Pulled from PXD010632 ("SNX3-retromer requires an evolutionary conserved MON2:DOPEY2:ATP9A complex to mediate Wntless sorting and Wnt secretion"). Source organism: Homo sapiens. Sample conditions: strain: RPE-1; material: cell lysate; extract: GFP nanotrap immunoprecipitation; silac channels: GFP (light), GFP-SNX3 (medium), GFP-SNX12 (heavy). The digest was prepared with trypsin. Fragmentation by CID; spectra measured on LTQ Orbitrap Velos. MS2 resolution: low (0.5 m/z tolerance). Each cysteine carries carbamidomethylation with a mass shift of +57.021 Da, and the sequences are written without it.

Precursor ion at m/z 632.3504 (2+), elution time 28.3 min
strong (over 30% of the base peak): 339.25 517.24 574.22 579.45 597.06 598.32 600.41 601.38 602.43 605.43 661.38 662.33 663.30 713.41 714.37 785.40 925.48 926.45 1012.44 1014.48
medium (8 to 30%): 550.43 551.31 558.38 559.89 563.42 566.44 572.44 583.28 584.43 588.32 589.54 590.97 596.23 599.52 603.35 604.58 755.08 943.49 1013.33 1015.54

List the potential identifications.
K[Label:13C(6)15N(2)]LASAAYPDPSK[Label:13C(6)15N(2)]
Match confidence: 99%

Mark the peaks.
339.25 [y3]; 550.43 [b6]; 551.31 [y5]; 713.41 [b7]; 714.37 [y6]; 785.40 [y7]; 925.48 [b9]; 926.45 [b9 isotope]; 943.49 [y9]; 1014.48 [y10]; 1015.54 [y10 isotope]